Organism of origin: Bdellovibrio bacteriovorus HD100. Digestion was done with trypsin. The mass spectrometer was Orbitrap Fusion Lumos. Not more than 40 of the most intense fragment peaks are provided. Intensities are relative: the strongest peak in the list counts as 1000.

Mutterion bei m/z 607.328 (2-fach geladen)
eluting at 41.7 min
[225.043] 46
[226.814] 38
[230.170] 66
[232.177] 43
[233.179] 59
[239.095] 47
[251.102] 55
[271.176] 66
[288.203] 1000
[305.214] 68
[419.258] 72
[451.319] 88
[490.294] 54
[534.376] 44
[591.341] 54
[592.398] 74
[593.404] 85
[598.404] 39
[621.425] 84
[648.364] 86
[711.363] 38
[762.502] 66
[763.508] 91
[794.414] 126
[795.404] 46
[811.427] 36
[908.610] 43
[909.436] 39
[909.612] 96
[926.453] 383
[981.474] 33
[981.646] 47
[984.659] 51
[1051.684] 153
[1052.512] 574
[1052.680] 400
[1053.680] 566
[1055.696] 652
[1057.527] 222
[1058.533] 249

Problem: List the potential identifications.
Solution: [TMTpro]-NATGYDLR (confidence 0.99)

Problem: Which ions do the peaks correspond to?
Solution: {"271.176": "y2-NH3", "288.203": "y2", "305.214": "cleaved tag", "419.258": "b1", "490.294": "b2", "591.341": "b3", "648.364": "b4", "795.404": "y7", "811.427": "b5", "926.453": "b6"}

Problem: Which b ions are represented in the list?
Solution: b1, b2, b3, b4, b5 and b6.

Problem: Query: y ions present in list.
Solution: y2 and y7.

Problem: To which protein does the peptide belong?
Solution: Oxidoreductase (Bd2890, Q6MJ93), residues 185 to 192.